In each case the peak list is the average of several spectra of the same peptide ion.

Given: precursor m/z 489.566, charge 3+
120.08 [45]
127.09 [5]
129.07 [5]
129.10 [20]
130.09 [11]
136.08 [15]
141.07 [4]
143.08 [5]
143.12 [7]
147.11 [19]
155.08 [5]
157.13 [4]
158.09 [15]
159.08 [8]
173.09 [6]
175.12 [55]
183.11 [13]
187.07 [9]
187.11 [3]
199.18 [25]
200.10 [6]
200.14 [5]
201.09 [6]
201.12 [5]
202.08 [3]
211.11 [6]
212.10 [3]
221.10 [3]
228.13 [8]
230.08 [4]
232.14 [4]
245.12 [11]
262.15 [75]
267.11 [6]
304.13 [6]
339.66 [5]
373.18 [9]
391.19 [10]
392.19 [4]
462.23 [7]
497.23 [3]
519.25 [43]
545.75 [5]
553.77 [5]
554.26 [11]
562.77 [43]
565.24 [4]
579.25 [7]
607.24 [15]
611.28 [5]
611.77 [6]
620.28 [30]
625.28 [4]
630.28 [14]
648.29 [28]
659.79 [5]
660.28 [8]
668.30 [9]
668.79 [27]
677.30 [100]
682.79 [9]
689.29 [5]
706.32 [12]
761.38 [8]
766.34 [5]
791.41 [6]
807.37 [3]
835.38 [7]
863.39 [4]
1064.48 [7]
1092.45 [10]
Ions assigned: 677.30 y12²⁺, 262.15 y2, 175.12 y1, 519.25 y5, 620.28 y11²⁺, 648.29 y6, 668.79 y12-NH3²⁺, 158.09 y1-NH3, 607.24 b5, 630.28 y6-H2O, 706.32 b6, 245.12 y2-NH3, 391.19 y3, 373.18 y3-H2O, 668.30 y12-H2O²⁺, 187.07 int. EG, 228.13 b2, 159.08 int. EG-CO, 761.38 y7, 462.23 y4, 579.25 a5, 201.09 int. AE, 211.11 b2-NH3, 611.77 y11-NH3²⁺, 173.09 int. AE-CO, 129.07 int. GA, 611.28 y11-H2O²⁺, 689.29 b6-NH3, 200.14 a2
Call: INDNQVIEGAESR with a sodium ion in place of a proton (+21.982 Da); the site is not settled, probability 99%
From protein: 2,3,4,5-tetrahydropyridine-2,6-dicarboxylate N-succinyltransferase (dapD, P0A9D8)

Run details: This sample is of Escherichia coli origin. Fragmentation | HCD.